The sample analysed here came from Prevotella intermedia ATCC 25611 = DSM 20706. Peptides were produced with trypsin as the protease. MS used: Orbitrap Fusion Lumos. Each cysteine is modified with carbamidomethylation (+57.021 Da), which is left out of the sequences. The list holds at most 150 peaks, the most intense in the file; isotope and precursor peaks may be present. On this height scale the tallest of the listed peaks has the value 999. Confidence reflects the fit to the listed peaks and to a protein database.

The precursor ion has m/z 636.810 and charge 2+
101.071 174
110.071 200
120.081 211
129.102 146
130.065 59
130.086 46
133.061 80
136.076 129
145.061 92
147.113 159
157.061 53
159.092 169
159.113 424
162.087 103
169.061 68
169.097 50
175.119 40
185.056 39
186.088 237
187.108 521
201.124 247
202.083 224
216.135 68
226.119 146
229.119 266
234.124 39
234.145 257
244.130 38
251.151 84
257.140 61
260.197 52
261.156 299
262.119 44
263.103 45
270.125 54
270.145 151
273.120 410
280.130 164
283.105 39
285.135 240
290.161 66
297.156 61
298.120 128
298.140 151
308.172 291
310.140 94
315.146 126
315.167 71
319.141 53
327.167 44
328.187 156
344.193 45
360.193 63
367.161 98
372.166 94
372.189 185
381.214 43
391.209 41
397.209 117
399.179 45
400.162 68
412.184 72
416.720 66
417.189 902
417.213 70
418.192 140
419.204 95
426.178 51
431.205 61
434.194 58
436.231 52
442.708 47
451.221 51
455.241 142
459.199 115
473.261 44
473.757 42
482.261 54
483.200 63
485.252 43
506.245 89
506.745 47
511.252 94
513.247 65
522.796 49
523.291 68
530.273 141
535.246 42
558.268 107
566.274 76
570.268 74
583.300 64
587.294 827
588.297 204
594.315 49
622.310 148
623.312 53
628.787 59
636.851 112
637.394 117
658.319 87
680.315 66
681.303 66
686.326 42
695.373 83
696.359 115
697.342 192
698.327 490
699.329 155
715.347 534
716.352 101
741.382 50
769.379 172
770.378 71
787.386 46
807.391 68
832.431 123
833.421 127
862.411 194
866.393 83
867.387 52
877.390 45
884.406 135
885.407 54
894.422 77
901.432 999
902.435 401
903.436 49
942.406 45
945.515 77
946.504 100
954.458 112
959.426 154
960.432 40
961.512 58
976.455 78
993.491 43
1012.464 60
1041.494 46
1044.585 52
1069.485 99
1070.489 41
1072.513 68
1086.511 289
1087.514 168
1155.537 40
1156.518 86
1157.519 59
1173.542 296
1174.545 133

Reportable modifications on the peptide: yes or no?
Modifications to report: none.

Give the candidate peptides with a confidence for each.
1. VSGQWQGIHFN (99%)

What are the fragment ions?
y1 +N 133.061 | y2 +F 280.130 | y3 +H 417.189 | y4 +I 530.273 | y5 +G 587.294 | y6 +Q 715.347 | y7 +W 901.432 | y7^2 451.221 | y9 +GQ 1086.511 | y10 +S 1173.542 | b2 +VS 187.108 | b3 +G 244.130 | b4 +Q 372.189 | b5 +W 558.268 | b6 +Q 686.326 | b9 +GIH 993.491 | y2-H2O 262.119 | y2-NH3 263.103 | y3-H2O 399.179 | y3-NH3 400.162 | y4-NH3 513.247 | y5-NH3 570.268 | y6-NH3 698.327 | y7-NH3 884.406 | y7-NH3^2 442.708 | y8-NH3 1012.464 | y9-NH3 1069.485 | y9-NH3^2 535.246 | y10-H2O 1155.537 | y10-NH3 1156.518 | b2-H2O 169.097 | b3-H2O 226.119 | a2 159.113 | a3 216.135 | a4 344.193 | internal-SG 145.061 | internal-GQ 186.088 | internal-IH 251.151 | internal-HF-CO 257.140 | internal-SGQ 273.120 | internal-HF 285.135 | internal-GIH 308.172 | internal-QW 315.146 | internal-GQW 372.166 | internal-QGIH 436.231 | internal-GIHF 455.241 | internal-SGQW 459.199 | internal-WQGI 485.252 | immonium Q 101.071 | immonium H 110.071 | immonium F 120.081 | immonium W 159.092 | y3 M+1 418.192 | y5 M+1 588.297 | y6-NH3 M+1 699.329 | y6 M+1 716.352 | y7-NH3 M+1 885.407 | y7 M+1 902.435 | y7 M+2 903.436 | y9-NH3 M+1 1070.489 | y9 M+1 1087.514 | y10-NH3 M+1 1157.519 | y10 M+1 1174.545

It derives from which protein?
Right handed beta helix domain-containing protein (PIOMA14_I_1603, A0A0S3UKV2), residues 249 to 259 (shared; other genes: 13).

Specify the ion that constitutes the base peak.
m/z 901.432 represents y7, namely the last 7 residues (WQGIHFN), charge 1+.